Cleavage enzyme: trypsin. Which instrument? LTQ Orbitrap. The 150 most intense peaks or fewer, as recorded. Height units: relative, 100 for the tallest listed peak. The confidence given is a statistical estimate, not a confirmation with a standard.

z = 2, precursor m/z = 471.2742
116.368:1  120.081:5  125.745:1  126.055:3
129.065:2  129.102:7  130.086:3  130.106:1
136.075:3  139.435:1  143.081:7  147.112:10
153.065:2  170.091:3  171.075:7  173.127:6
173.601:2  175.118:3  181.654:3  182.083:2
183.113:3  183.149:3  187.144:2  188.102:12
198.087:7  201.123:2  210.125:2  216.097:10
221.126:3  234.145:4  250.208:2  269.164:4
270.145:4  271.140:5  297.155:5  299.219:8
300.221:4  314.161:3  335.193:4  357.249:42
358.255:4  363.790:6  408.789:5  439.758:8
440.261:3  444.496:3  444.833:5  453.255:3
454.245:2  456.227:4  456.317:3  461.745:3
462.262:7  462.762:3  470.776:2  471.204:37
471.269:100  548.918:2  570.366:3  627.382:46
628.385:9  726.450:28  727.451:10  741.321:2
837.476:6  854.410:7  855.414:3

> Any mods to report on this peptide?
The answer is no.

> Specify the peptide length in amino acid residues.
The peptide is 9 residues long.

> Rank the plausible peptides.
NTVGNVPLK (confident)

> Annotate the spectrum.
627.382 = y(6) | 357.249 = y(3) | 726.450 = y(7) | 188.102 = a(2) | 727.451 = y(7) isotope | 216.097 = b(2) | 147.112 = y(1) | 628.385 = y(6) isotope | 129.102 = y(1)-H2O | 198.087 = b(2)-H2O | 173.127 = TV-CO internal | 297.155 = b(3)-H2O | 271.140 = VGN internal | 358.255 = y(3) isotope | 130.086 = y(1)-NH3 | 183.113 = TV-H2O internal | 570.366 = y(5) | 456.317 = y(4) | 201.123 = TV internal | 130.106 = y(1)-H2O isotope

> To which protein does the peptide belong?
Ribosome biogenesis protein BOP1 homolog (BOP1, F4IH25), residues 147 to 155 (not unique: other genes encoding it, 4).

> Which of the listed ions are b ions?
b2.

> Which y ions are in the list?
y1, y3, y4, y5, y6 and y7.

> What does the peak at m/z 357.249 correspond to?
For m/z 357.249, the assignment is y(3): the last 3 residues (PLK), charge 1+.